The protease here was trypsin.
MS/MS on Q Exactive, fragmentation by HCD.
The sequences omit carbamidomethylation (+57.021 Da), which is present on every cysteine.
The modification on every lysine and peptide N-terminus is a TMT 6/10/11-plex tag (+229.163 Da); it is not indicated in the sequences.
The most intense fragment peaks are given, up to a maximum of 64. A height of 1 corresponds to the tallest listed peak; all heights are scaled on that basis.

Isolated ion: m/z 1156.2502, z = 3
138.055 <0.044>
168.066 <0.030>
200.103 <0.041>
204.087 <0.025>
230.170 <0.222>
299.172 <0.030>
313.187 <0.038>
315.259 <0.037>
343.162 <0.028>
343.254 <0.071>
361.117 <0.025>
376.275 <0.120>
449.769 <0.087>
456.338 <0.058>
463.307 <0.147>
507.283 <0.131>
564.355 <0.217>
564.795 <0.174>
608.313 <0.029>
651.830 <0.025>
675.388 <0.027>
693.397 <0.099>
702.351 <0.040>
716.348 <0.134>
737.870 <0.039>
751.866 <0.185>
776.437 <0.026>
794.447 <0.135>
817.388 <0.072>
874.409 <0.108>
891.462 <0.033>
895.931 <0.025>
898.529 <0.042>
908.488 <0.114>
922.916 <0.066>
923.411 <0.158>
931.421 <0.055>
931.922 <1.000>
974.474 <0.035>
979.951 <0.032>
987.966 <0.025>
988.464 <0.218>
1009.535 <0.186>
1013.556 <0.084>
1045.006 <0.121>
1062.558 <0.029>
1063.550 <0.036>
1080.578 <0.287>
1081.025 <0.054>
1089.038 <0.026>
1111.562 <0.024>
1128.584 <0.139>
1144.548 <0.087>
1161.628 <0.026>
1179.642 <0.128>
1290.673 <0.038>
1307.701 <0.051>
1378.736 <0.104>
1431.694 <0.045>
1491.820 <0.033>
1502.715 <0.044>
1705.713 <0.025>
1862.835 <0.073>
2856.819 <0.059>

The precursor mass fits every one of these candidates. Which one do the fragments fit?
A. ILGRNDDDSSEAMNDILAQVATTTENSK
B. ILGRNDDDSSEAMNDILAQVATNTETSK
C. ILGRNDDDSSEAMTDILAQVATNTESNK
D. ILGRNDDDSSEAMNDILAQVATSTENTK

It's B: ILGRNDDDSSEAMNDILAQVATNTETSK.

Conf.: 0.99
Annotated peaks: [(200.103, "AQ internal"), (230.170, "tag ion"), (299.172, "AQV internal"), (313.187, "LAQ internal"), (315.259, "a1"), (343.162, "NDI internal"), (343.254, "b1"), (361.117, "MND internal"), (376.275, "y1"), (449.769, "b6^2"), (456.338, "b2"), (463.307, "y2"), (507.283, "b7^2"), (564.355, "y3"), (564.795, "b8^2"), (608.313, "b9^2"), (651.830, "b10^2"), (675.388, "y4-H2O"), (693.397, "y4"), (716.348, "b11^2"), (751.866, "b12^2"), (776.437, "y5-H2O"), (794.447, "y5"), (817.388, "b13^2"), (874.409, "b14^2"), (891.462, "y6-NH3"), (898.529, "b6"), (908.488, "y6"), (922.916, "b15-H2O^2"), (923.411, "b15-NH3^2"), (931.922, "b15^2"), (979.951, "b16-NH3^2"), (988.464, "b16^2"), (1009.535, "y7"), (1013.556, "b7"), (1045.006, "b17^2"), (1062.558, "y8-H2O"), (1063.550, "y8-NH3"), (1080.578, "y8"), (1111.562, "b8-NH3"), (1128.584, "b8"), (1144.548, "b19^2"), (1161.628, "y9-H2O"), (1179.642, "y9"), (1290.673, "y10-NH3"), (1307.701, "y10"), (1378.736, "y11"), (1431.694, "b11"), (1491.820, "y12"), (1502.715, "b12"), (1862.835, "b15")]